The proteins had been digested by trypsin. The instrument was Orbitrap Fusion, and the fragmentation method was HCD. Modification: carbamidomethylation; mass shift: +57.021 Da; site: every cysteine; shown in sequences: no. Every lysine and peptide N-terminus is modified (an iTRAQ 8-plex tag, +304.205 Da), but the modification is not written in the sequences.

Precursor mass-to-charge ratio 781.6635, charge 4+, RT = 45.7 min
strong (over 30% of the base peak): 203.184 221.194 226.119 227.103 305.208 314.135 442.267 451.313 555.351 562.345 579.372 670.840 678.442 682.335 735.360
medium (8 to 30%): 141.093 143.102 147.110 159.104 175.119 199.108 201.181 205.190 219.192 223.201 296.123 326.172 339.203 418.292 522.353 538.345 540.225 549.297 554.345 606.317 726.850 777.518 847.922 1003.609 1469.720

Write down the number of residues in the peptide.
A total of 22 residues.

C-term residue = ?
Lysine (K)

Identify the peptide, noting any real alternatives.
HLPSTQENEEPQLPESPEVVQK - secure

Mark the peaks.
y1 at 451.313, b2 at 555.351, int(PQ) at 226.119, int(EP) at 227.103, b1 at 442.267, int(PES) at 314.135, b10++ at 735.360, y2 at 579.372, y3 at 678.442, b9++ at 670.840, y2-NH3 at 562.345, b10 at 1469.720, y6 at 1003.609, b8++ at 606.317, int(EP-CO) at 199.108, int(PEV) at 326.172, b12++ at 847.922, int(PQL) at 339.203, b10-NH3++ at 726.850, y4 at 777.518, int(PES-H2O) at 296.123, b7++ at 549.297, int(PESPE) at 540.225